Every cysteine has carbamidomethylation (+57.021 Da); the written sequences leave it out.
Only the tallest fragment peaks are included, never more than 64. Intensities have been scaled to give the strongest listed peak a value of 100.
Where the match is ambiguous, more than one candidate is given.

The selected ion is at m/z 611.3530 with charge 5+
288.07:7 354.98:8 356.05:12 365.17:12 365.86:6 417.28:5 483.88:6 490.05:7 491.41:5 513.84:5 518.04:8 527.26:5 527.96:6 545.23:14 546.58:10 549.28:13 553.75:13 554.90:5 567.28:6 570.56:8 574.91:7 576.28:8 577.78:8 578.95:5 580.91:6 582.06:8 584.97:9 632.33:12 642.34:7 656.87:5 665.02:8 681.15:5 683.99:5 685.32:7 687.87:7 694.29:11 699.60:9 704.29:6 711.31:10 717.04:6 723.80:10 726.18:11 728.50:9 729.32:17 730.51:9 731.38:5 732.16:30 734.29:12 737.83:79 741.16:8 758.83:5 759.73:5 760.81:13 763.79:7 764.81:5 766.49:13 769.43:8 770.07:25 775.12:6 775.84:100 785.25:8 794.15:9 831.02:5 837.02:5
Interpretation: DKRIVKQLKNNELFNRLTLPSQELR - probable
Modified residues: none | Elemental formula: C134H230N42O39 | Mass error: -0.6 ppm | Share of listed intensity explained: 40% | Backbone bonds with an ion: 6 of 24 | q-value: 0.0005 | Neutral mass: 3051.729 Da
Fragment matches:
y2: 288.07
y6++: 365.17
y3: 417.28
y4: 545.23
y5: 632.33
y6-H2O: 711.31
y6: 729.32
y6 iso1: 730.51
b12++: 734.29
y12++ or b18+++: 737.83
b19+++: 775.84
y13++: 794.15

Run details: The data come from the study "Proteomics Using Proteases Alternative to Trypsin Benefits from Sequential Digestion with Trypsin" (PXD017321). Source organism: Schizosaccharomyces pombe OY26. Recorded for this sample: strain: oy26; material: whole cell lysate; extract: in-gel digest with AspN. Protease: Asp-N. For these measurements the instrument was LTQ Orbitrap Elite and fragmentation was done by CID. Fragment tolerance: 0.5 m/z.